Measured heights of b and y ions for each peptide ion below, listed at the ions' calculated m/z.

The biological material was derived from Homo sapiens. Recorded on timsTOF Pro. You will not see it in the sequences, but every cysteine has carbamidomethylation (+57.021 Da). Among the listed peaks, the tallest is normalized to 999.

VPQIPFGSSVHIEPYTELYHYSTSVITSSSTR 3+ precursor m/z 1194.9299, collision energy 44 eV
BEGIN PEAKS
438.271 / 999 (b4)
826.428 / 509 (b15 2+)
1012.546 / 425 (b10)
1125.575 / 155 (y11)
1286.122 / 799 (y22 2+)
1391.732 / 277 (b13)
END PEAKS

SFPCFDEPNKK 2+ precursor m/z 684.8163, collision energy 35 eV
BEGIN PEAKS
332.160 / 747 (b3)
389.251 / 598 (y3)
486.303 / 448 (y4)
615.346 / 551 (y5)
730.373 / 654 (y6)
877.441 / 756 (y7)
883.329 / 765 (b7)
1037.472 / 794 (y8)
1134.525 / 999 (y9)
END PEAKS

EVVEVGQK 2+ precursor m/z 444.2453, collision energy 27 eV
BEGIN PEAKS
431.261 / 958 (y4)
556.298 / 578 (b5)
560.304 / 999 (y5)
613.319 / 632 (b6)
659.372 / 584 (y6)
758.441 / 591 (y7)
END PEAKS

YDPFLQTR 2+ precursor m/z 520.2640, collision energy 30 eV
BEGIN PEAKS
404.225 / 873 (y3)
517.309 / 793 (y4)
523.219 / 293 (b4)
664.378 / 999 (y5)
761.430 / 480 (y6)
876.457 / 306 (y7)
END PEAKS

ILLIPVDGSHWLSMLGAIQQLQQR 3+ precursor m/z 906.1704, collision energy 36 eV
BEGIN PEAKS
227.175 / 730 (b2)
453.344 / 421 (b4)
521.294 / 842 (y9 2+)
544.320 / 235 (y4)
672.379 / 416 (y5)
800.437 / 421 (y6)
913.521 / 201 (y7)
977.010 / 568 (y17 2+)
984.559 / 323 (y8)
1023.066 / 999 (b19 2+)
1034.523 / 475 (y18 2+)
1041.580 / 348 (y9)
1084.057 / 255 (y19 2+)
1132.584 / 343 (y20 2+)
1143.638 / 407 (b21 2+)
1245.668 / 328 (y22 2+)
1372.737 / 382 (y12)
END PEAKS

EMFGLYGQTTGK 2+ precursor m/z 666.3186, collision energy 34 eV
BEGIN PEAKS
204.134 / 272 (y2)
261.090 / 292 (b2)
305.182 / 332 (y3)
406.230 / 260 (y4)
408.159 / 156 (b3)
465.180 / 95 (b4)
534.288 / 146 (y5)
578.264 / 89 (b5)
591.310 / 963 (y6)
741.328 / 46 (b6)
754.373 / 999 (y7)
798.349 / 179 (b7)
867.457 / 433 (y8)
924.479 / 862 (y9)
1071.547 / 492 (y10)
1202.587 / 116 (y11)
END PEAKS

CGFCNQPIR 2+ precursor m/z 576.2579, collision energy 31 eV
BEGIN PEAKS
218.059 / 514 (b2)
365.128 / 594 (b3)
385.256 / 193 (y3)
513.314 / 349 (y4)
525.158 / 372 (b4)
627.357 / 999 (y5)
767.260 / 297 (b6)
787.388 / 528 (y6)
864.313 / 254 (b7)
934.456 / 462 (y7)
991.478 / 363 (y8)
END PEAKS

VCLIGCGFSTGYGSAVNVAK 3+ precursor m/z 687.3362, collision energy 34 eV
BEGIN PEAKS
260.106 / 338 (b2)
317.218 / 522 (y3)
373.190 / 357 (b3)
431.261 / 559 (y4)
483.256 / 289 (y10 2+)
486.274 / 683 (b4)
530.330 / 800 (y5)
543.296 / 338 (b5)
601.367 / 285 (y6)
688.399 / 706 (y7)
703.327 / 150 (b6)
745.420 / 999 (y8)
760.348 / 470 (b7)
907.416 / 214 (b8)
908.484 / 360 (y9)
965.505 / 135 (y10)
994.448 / 838 (b9)
1066.553 / 421 (y11)
1152.518 / 319 (b11)
1153.585 / 379 (y12)
1357.675 / 267 (y14)
END PEAKS

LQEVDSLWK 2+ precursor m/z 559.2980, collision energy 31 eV
BEGIN PEAKS
333.192 / 324 (y2)
371.193 / 999 (b3)
446.276 / 607 (y3)
533.308 / 803 (y4)
648.335 / 635 (y5)
672.320 / 695 (b6)
747.404 / 520 (y6)
876.446 / 574 (y7)
END PEAKS

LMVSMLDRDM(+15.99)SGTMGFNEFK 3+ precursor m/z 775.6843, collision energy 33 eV
BEGIN PEAKS
245.132 / 525 (b2)
294.181 / 305 (y2)
344.200 / 584 (b3)
423.224 / 558 (y3)
431.232 / 454 (b4)
537.267 / 396 (y4)
632.770 / 208 (y11 2+)
675.357 / 396 (b6)
684.335 / 765 (y5)
727.328 / 999 (b13 2+)
741.357 / 979 (y6)
768.334 / 532 (y13 2+)
790.384 / 571 (b7)
825.848 / 525 (y14 2+)
872.397 / 519 (y7)
882.390 / 571 (y15 2+)
947.910 / 642 (y16 2+)
991.426 / 681 (y17 2+)
1030.466 / 428 (y9)
1040.960 / 383 (y18 2+)
1061.512 / 383 (b9)
1089.970 / 785 (b19 2+)
1106.481 / 480 (y19 2+)
1117.498 / 58 (y10)
END PEAKS

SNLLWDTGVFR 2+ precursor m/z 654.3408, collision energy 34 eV
BEGIN PEAKS
315.166 / 555 (b3)
428.250 / 333 (b4)
579.325 / 386 (y5)
694.352 / 999 (y6)
880.431 / 550 (y7)
993.515 / 248 (y8)
1106.599 / 196 (y9)
END PEAKS

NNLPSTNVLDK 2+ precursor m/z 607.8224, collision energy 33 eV
BEGIN PEAKS
229.093 / 164 (b2)
262.140 / 58 (y2)
342.177 / 166 (b3)
375.224 / 79 (y3)
439.230 / 35 (b4)
474.292 / 64 (y4)
588.335 / 25 (y5)
627.310 / 18 (b6)
689.383 / 99 (y6)
741.353 / 41 (b7)
776.415 / 202 (y7)
840.421 / 14 (b8)
873.468 / 999 (y8)
953.505 / 28 (b9)
986.552 / 142 (y9)
1100.595 / 19 (y10)
END PEAKS

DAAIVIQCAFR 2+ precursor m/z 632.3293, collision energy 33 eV
BEGIN PEAKS
258.108 / 659 (b3)
322.187 / 420 (y2)
371.193 / 255 (b4)
470.261 / 579 (b5)
553.255 / 318 (y4)
583.345 / 272 (b6)
681.314 / 505 (y5)
794.398 / 999 (y6)
893.466 / 482 (y7)
1006.550 / 307 (y8)
END PEAKS

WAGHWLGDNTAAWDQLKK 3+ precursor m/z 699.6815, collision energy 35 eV
BEGIN PEAKS
258.124 / 243 (b2)
409.232 / 537 (y6 2+)
452.204 / 173 (b4)
480.269 / 187 (y8 2+)
516.350 / 644 (y4)
519.233 / 705 (b9 2+)
569.757 / 821 (b10 2+)
587.814 / 523 (y10 2+)
631.377 / 532 (y5)
638.283 / 275 (b5)
673.839 / 635 (y12 2+)
751.367 / 266 (b6)
791.347 / 252 (b14 2+)
808.389 / 453 (b7)
817.457 / 621 (y6)
823.420 / 369 (y14 2+)
888.494 / 999 (y7)
891.950 / 541 (y15 2+)
920.460 / 369 (y16 2+)
923.416 / 191 (b8)
955.979 / 89 (y17 2+)
959.531 / 364 (y8)
1037.459 / 187 (b9)
1138.506 / 182 (b10)
1280.581 / 383 (b12)
END PEAKS